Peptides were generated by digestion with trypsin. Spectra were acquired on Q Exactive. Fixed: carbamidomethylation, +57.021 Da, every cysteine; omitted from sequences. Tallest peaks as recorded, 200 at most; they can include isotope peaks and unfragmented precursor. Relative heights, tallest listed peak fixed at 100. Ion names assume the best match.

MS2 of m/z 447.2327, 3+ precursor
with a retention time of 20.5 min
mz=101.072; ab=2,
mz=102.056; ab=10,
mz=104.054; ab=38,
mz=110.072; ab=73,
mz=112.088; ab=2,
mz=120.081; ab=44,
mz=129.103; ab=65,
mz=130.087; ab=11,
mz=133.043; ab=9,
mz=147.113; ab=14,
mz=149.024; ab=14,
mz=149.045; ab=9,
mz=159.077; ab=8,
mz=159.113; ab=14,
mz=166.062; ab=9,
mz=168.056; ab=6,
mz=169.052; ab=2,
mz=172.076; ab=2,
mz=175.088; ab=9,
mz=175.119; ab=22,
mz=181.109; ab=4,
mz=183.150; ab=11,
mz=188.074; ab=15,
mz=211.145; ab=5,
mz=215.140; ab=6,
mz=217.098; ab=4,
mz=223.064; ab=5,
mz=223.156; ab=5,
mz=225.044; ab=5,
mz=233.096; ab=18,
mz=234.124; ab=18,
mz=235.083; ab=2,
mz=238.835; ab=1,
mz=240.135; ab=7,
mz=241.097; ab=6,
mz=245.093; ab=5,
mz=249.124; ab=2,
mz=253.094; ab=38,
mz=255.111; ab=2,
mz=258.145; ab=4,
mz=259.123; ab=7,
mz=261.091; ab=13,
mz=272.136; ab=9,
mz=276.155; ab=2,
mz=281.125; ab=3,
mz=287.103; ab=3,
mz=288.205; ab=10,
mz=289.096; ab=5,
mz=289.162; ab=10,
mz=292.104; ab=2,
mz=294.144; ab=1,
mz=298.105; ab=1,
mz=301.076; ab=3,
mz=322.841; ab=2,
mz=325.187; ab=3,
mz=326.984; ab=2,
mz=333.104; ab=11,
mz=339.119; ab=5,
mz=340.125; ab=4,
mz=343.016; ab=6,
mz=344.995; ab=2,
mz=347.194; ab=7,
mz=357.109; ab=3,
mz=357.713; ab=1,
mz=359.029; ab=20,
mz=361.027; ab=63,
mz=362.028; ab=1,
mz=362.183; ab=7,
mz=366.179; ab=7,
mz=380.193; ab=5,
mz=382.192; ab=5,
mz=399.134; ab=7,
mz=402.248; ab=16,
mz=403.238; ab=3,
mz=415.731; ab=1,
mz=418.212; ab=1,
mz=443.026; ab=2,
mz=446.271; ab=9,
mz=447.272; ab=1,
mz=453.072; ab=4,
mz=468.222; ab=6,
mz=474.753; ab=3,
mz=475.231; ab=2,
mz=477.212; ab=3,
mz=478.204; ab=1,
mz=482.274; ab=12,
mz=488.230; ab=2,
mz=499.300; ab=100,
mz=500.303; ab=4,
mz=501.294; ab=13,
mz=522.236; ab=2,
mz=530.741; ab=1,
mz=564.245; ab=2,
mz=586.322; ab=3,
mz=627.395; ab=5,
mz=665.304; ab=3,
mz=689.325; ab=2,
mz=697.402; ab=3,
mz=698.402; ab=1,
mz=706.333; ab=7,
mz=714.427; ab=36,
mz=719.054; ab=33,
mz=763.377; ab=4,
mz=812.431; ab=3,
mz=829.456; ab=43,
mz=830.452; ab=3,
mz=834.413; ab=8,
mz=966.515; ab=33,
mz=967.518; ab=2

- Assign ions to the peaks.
  175.119 y1, 289.162 y2, 402.248 y3, 499.300 y4, 627.395 y5, 714.427 y6, 357.713 y6 2+, 829.456 y7, 966.515 y8, 322.841 y8 3+, 261.091 b2, 272.136 y2-NH3, 482.274 y4-NH3, 697.402 y6-NH3, 812.431 y7-NH3, 474.753 y8-H2O 2+, 233.096 a2, 325.187 internal-PIN, 340.125 internal-HDS, 362.183 internal-EIH-H2O, 366.179 internal-IHD, 380.193 internal-EIH, 468.222 internal-HDSK, 102.056 imm E, 104.054 imm M, 110.072 imm H, 112.088 imm R-NH3, 500.303 y4 iso1, 698.402 y6-NH3 iso1, 830.452 y7 iso1, 967.518 y8 iso1

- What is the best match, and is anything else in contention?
  MEIHDSKPINR
How sure: 0.99